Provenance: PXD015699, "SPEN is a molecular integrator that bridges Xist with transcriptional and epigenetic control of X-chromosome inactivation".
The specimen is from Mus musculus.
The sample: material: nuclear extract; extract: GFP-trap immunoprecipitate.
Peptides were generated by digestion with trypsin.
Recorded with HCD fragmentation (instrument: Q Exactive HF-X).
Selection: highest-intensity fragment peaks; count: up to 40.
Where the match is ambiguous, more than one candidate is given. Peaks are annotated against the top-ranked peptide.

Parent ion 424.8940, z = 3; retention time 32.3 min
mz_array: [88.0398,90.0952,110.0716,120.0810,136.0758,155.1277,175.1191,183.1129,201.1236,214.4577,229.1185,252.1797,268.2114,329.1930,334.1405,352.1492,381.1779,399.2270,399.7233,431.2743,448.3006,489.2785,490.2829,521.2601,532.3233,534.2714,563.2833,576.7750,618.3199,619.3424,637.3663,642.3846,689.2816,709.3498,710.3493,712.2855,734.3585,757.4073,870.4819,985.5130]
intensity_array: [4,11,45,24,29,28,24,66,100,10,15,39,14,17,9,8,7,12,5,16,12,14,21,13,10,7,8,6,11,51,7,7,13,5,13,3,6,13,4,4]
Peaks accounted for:
y1 +K[Label:13C(6)15N(2)]: 155.1277
y2 +P: 252.1797
y4 +PV: 448.3006
y6 +GH: 642.3846
y7 +D: 757.4073
y8 +L: 870.4819
y9 +D: 985.5130
b2 +IS: 201.1236
y4-NH3: 431.2743
b2-H2O: 183.1129
internal-DL: 229.1185
D immonium: 88.0398
H immonium: 110.0716
Sequences that fit:
#1 ISSDLDGHPVPK[Label:13C(6)15N(2)] (very high)
Modified residues: a heavy SILAC label on K12
Formula: C49[13C]6H89N13[15N]2O19
Calculated monoisotopic mass: 1271.6601 Da
Error: +0.0 ppm
Bonds covered: 8 of 11
Source protein: Transketolase (Tkt, P40142)
Observed mass: 1271.660 Da
Order taken from the database: I1-S2, G7-H8, P9-V10